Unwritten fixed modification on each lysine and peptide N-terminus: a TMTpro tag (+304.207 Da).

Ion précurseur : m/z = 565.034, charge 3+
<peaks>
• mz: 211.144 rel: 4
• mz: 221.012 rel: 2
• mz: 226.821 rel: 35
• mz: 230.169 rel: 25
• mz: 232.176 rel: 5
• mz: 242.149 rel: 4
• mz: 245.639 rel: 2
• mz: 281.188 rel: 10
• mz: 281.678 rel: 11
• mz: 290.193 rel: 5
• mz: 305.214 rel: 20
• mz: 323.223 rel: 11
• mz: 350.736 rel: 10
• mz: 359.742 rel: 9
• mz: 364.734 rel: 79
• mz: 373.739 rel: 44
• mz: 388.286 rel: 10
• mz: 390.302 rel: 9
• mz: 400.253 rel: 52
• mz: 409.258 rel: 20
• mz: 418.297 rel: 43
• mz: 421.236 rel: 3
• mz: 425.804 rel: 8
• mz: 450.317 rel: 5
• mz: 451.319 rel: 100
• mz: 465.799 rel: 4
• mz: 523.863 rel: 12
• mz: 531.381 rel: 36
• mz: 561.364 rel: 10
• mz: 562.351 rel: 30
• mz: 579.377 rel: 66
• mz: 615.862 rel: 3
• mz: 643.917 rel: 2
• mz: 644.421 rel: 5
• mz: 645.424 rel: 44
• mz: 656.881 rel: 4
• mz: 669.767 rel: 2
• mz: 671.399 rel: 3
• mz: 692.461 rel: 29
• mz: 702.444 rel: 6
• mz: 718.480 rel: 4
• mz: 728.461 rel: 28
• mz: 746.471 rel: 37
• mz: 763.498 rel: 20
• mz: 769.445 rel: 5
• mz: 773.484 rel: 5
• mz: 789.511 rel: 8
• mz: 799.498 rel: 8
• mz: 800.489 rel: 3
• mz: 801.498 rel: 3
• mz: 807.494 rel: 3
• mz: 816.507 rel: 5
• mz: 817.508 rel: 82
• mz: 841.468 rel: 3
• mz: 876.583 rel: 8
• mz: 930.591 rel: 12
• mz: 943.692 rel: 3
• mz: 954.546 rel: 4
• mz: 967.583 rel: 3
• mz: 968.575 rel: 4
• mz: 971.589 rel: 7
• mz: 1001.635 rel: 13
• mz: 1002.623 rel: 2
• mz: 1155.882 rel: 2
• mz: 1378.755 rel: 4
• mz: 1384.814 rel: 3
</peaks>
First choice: ILNTALALQK
Reliability: 99%
Modified residues: only the fixed ones
Theoretical neutral mass: 1692.0795 Da
Bonds covered: 9 of 9
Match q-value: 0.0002
Protein: PhoH-like ATPase (phoH, Q6MPT0)
Position in protein: 117-126
Peak labels:
242.149	int. LQ
281.678	y(2)-17(2+)
290.193	y(2)(2+)
305.214	tag ion
373.739	y(4)-17(2+)
390.302	a(1)
418.297	b(1)
451.319	y(1)
465.799	y(6)-17(2+)
531.381	b(2)
561.364	y(2)-18
562.351	y(2)-17
579.377	y(2)
645.424	b(3)
692.461	y(3)
718.480	a(4)
728.461	b(4)-18
746.471	b(4)
763.498	y(4)
789.511	a(5)
799.498	b(5)-18
800.489	b(5)-17
817.508	b(5)
876.583	y(5)
930.591	b(6)
1001.635	b(7)

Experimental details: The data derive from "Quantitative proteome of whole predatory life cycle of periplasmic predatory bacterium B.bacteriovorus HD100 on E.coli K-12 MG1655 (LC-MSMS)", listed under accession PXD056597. Organism: Bdellovibrio bacteriovorus HD100. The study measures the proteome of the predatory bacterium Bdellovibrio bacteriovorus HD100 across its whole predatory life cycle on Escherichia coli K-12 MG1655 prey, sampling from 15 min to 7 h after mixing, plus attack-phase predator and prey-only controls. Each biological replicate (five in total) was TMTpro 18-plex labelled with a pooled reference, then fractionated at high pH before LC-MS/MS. The protein sample was treated with trypsin for digestion. The peptides were measured on Orbitrap Fusion Lumos.